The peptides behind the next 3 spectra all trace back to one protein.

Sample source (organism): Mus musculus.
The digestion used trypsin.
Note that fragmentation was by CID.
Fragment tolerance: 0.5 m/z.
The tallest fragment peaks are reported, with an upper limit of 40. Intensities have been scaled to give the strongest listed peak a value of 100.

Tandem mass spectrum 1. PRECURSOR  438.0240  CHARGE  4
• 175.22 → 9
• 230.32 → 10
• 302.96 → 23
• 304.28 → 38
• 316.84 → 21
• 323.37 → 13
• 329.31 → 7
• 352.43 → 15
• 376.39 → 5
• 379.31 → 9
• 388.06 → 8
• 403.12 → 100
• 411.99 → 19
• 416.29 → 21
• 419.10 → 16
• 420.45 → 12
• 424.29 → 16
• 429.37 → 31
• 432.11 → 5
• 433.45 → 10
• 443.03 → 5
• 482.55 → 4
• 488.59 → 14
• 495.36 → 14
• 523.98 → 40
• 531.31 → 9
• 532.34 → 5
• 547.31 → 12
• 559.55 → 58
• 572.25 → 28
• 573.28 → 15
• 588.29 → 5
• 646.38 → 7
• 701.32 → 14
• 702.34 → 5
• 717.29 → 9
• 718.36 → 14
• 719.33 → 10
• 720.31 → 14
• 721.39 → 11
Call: (tmt)-GHAHAAEIK(tmt)K(tmt) (prob. 0.99)
Matched peaks: 316.84 (b4++), 352.43 (b5++), 376.39 (y1+), 388.06 (b6++), 419.10 (y7+++), 424.29 (b2+), 488.59 (y9+++ or y4++), 495.36 (b3+), 523.98 (y5++), 559.55 (y6++)

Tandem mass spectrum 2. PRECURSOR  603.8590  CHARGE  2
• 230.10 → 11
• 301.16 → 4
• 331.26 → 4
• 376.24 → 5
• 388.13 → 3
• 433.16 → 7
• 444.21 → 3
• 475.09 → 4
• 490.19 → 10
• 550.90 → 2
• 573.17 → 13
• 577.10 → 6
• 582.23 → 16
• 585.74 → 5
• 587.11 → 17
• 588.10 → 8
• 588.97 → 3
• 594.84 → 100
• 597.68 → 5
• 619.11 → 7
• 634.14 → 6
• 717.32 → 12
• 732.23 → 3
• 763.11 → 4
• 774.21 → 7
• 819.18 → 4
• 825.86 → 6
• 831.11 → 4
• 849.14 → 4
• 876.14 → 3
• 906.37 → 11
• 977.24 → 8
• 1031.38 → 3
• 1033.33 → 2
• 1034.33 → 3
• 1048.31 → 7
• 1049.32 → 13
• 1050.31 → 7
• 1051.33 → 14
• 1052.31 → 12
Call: (tmt)-ASSIENK(tmt) (prob. 0.95)
Matched peaks: 301.16 (b1+), 376.24 (y1+), 388.13 (b2+), 475.09 (b3+), 490.19 (y2+), 594.84 (parent-H2O++), 619.11 (y3+), 717.32 (b5+), 732.23 (y4+), 906.37 (y6+)

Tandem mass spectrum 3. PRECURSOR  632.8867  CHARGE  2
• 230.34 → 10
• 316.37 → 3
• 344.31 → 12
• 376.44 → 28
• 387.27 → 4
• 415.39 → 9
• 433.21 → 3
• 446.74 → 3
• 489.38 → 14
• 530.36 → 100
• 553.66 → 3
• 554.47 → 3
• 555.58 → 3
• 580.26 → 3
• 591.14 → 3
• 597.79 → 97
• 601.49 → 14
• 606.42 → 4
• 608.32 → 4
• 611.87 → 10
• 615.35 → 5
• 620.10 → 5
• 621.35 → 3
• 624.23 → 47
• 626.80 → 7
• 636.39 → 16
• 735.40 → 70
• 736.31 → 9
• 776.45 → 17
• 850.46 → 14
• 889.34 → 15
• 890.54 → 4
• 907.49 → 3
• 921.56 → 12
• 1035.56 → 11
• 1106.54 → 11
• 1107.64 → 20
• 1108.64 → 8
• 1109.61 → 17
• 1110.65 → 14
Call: (tmt)-NADVFLK(tmt) (prob. 0.99)
Matched peaks: 316.37 (a1+), 344.31 (b1+), 376.44 (y1+), 387.27 (a2+), 415.39 (b2+), 489.38 (y2+), 530.36 (b3+), 624.23 (parent-H2O++), 636.39 (y3+), 735.40 (y4+), 736.31 (y4+ 13C), 776.45 (b5+), 850.46 (y5+), 889.34 (b6+), 890.54 (b6+ 13C), 921.56 (y6+)

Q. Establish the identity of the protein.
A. Triple functional domain protein (Trio, Q0KL02).